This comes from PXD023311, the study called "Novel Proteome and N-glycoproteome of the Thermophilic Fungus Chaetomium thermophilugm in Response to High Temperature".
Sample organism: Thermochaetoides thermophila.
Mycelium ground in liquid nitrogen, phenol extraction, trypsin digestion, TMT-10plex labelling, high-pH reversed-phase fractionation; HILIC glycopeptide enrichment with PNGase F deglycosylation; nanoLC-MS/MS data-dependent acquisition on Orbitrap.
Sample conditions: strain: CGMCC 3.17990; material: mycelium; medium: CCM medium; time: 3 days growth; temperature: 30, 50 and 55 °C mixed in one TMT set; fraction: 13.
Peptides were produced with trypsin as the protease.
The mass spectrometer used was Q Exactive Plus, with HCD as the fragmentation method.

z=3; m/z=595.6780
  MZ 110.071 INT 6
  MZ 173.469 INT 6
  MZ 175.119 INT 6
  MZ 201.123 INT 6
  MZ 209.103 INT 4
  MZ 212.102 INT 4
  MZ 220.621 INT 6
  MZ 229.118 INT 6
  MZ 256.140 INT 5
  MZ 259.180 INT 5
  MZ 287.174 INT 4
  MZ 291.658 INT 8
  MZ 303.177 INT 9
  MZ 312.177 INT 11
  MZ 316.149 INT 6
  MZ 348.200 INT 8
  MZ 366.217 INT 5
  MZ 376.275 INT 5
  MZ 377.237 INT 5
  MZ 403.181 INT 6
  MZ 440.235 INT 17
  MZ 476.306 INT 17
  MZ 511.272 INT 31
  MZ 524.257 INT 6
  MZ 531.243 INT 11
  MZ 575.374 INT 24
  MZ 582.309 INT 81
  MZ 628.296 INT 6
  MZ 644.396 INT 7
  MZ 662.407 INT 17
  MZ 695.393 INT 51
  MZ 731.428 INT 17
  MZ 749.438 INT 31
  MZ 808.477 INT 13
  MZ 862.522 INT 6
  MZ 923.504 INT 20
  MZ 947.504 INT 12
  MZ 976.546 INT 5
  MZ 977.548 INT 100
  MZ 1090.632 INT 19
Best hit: [TMT6plex]-FVVSSLDIIAAHAGR
Est. probability: 99%
Close rivals: none
Modified residues: a TMT 6/10/11-plex tag on the N-terminus; Formula: C78[13C]4H134N21[15N]O22; Calculated monoisotopic mass: 1784.0148 Da; Mass error: -1.4 ppm; Share of listed intensity explained: 87%; Backbone bonds with an ion: 13 of 14; From protein: SEC7 domain-containing protein (CTHT_0032010, G0S4X5); Protein positions: 6-20; Protein's organism: Chaetomium thermophilum
Identified fragments:
  MZ 110.071 INT 6 "imm H"
  MZ 173.469 INT 6 "?"
  MZ 175.119 INT 6 "y1"
  MZ 201.123 INT 6 "internal-SL"
  MZ 209.103 INT 4 "internal-AH"
  MZ 212.102 INT 4 "?"
  MZ 220.621 INT 6 "y4^2"
  MZ 229.118 INT 6 "internal-LD"
  MZ 256.140 INT 5 "y5^2"
  MZ 259.180 INT 5 "?"
  MZ 287.174 INT 4 "?"
  MZ 291.658 INT 8 "y6^2"
  MZ 303.177 INT 9 "y3"
  MZ 312.177 INT 11 "?"
  MZ 316.149 INT 6 "internal-SLD"
  MZ 348.200 INT 8 "y7^2"
  MZ 366.217 INT 5 "?"
  MZ 376.275 INT 5 "?"
  MZ 377.237 INT 5 "b1"
  MZ 403.181 INT 6 "internal-SSLD"
  MZ 440.235 INT 17 "y4"
  MZ 476.306 INT 17 "b2"
  MZ 511.272 INT 31 "y5"
  MZ 524.257 INT 6 "?"
  MZ 531.243 INT 11 "?"
  MZ 575.374 INT 24 "b3"
  MZ 582.309 INT 81 "y6"
  MZ 628.296 INT 6 "?"
  MZ 644.396 INT 7 "b4-H2O"
  MZ 662.407 INT 17 "b4"
  MZ 695.393 INT 51 "y7"
  MZ 731.428 INT 17 "b5-H2O"
  MZ 749.438 INT 31 "b5"
  MZ 808.477 INT 13 "y8"
  MZ 862.522 INT 6 "b6"
  MZ 923.504 INT 20 "y9"
  MZ 947.504 INT 12 "?"
  MZ 976.546 INT 5 "?"
  MZ 977.548 INT 100 "b7"
  MZ 1090.632 INT 19 "b8"